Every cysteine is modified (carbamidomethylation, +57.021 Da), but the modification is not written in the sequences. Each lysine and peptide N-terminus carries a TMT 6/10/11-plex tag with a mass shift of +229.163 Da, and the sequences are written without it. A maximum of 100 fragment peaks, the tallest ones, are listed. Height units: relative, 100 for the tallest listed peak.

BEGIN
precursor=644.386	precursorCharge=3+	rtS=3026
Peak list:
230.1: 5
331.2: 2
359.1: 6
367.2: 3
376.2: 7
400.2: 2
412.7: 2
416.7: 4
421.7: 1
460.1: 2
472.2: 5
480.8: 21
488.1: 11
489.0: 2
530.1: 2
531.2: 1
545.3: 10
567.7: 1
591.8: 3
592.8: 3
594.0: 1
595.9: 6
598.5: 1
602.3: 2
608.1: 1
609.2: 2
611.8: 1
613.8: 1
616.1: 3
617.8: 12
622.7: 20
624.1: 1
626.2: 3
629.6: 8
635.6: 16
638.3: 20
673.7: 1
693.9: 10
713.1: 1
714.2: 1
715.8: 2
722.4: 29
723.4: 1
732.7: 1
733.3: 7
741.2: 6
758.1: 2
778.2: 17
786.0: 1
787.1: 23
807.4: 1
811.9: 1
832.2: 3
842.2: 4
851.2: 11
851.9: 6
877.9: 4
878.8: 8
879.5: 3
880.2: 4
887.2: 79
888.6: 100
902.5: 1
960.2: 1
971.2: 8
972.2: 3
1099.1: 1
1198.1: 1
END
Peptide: EEGPVTEQVKK, almost certain, 99%
PTMs: only the fixed ones | Chemical formula: C77[13C]12H150N17[15N]3O26 | Monoisotopic mass: 1930.1344 Da | Species: Mus musculus | Stretches of unproven order: P4-V5
Fragment annotation:
y1	376.2
y2	733.3
y2(2+)	367.2
y3	832.2
y3(2+)	416.7
y4(2+)	480.8
y6(2+)	595.9
y8(2+)	693.9
y9(2+)	722.4
y10(2+)	787.1
b2	488.1
b5	741.2
b6	842.2
b7	971.2
b10(2+)	778.2
a2	460.1
y5(2+) or b3	545.3
precursor-H2O(3+)	638.3
b2 13C	489.0
b7 13C	972.2

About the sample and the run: Sample from Mus musculus. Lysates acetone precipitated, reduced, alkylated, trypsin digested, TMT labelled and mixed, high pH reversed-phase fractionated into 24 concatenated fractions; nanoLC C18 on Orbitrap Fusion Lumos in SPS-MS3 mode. The protease used was trypsin. The technique used to fragment the peptides was CID. Fragment masses are of low resolution, good to about 0.5 m/z.